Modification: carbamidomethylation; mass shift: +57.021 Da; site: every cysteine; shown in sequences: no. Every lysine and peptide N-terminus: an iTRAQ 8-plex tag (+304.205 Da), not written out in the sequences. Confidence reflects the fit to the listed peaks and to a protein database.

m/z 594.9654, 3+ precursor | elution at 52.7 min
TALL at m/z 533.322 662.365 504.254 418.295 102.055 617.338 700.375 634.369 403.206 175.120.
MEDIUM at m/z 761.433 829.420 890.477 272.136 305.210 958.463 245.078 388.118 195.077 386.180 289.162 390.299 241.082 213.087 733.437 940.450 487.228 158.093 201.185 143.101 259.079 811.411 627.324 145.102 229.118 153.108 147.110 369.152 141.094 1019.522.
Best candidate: IDEVEEM[Oxidation]LTNNR, near certain
Modified residues: oxidation on M7
Chemical formula: C66[13C]7H123N20[15N]O28S
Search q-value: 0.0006
Protein match: NADH dehydrogenase [ubiquinone] iron-sulfur protein 2, mitochondrial (Ndufs2, Q641Y2)
Location: 255-266
Observed mass: 1781.874 Da
Peak labels: {"E immonium": 102.06, "y1-NH3": 158.09, "y1": 175.12, "int EV": 229.12, "int DE": 245.08, "y2-NH3": 272.14, "y2": 289.16, "intact tag": 305.21, "y3-NH3": 386.18, "a1": 390.30, "y3": 403.21, "b1": 418.30, "y4-NH3": 487.23, "y4": 504.25, "b2": 533.32, "y5": 617.34, "a3": 634.37, "b3": 662.37, "y6-CH4SO": 700.38, "a4": 733.44, "b4": 761.43, "y7-CH4SO": 829.42, "b5": 890.48, "y8-CH4SO": 958.46, "b6": 1019.52}

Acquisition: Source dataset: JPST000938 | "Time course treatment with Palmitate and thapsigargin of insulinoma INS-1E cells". Sample organism: Rattus rattus. Rat INS-1E insulinoma cells were treated with palmitate or thapsigargin over a time course (0, 4, 16, 24 h) in biological duplicate, each set labelled with iTRAQ 8-plex. The study maps the beta-cell proteome response to lipotoxicity and ER stress. The protein sample was treated with trypsin for digestion. Instrument and fragmentation method: LTQ Orbitrap Velos, HCD.